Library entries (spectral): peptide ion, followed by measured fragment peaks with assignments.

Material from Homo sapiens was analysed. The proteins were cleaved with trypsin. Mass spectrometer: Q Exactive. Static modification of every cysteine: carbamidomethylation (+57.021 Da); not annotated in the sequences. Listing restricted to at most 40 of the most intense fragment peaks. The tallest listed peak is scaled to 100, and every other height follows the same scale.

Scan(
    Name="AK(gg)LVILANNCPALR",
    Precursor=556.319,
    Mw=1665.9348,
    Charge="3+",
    mzs=np.array([456.292, 442.151, 639.417, 353.066, 811.500, 175.119, 844.407, 526.328, 129.102, 616.320, 730.363, 136.075, 898.416, 915.431, 427.263, 271.139, 230.113, 120.081, 827.378, 110.071, 371.079, 601.366, 752.504, 159.076, 406.256, 881.382, 596.374, 314.182, 116.108, 823.530, 133.043, 439.266, 130.086, 669.548, 213.160, 359.239, 1429.302, 186.087, 384.225, 133.085]),
    intensities=np.array([100, 74, 63, 52, 36, 33, 33, 30, 25, 25, 24, 22, 22, 19, 19, 18, 18, 17, 17, 16, 14, 13, 13, 13, 12, 12, 11, 11, 11, 11, 10, 10, 10, 10, 9, 9, 9, 9, 8, 8]),
    annotation=["y(4)", "", "b(5)", "", "", "y(1)", "y(7)", "b(4)", "", "y(5)", "y(6)", "", "y(8)-NH3", "", "b(3)", "", "", "", "y(7)-NH3", "", "", "", "b(6)", "", "", "", "", "b(2)", "", "b(7)", "Imm-C(cam)", "y(4)-NH3", "", "", "int. LV", "y(3)", "", "int. AN", "", ""]
)
Probability correct: 0.99

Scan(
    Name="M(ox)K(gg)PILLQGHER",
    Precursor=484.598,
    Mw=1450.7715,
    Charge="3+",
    mzs=np.array([498.243, 626.301, 183.148, 852.461, 739.381, 609.273, 311.101, 211.144, 175.118, 713.395, 129.102, 271.140, 110.072, 600.313, 101.071, 305.142, 324.229, 441.219, 531.805, 147.045, 136.076, 206.386]),
    intensities=np.array([100, 90, 70, 64, 54, 48, 42, 38, 35, 34, 21, 20, 20, 19, 19, 18, 17, 14, 14, 12, 11, 11]),
    annotation=["y(4)", "y(5)", "int. PI-CO", "y(7)", "y(6)", "y(5)-NH3", "", "int. PI", "y(1)", "b(5)", "", "", "Imm-H", "b(4)", "Imm-Q", "y(5)-NH3++", "int. PIL", "y(3)", "y(9)++", "", "", ""]
)
Probability correct: 0.99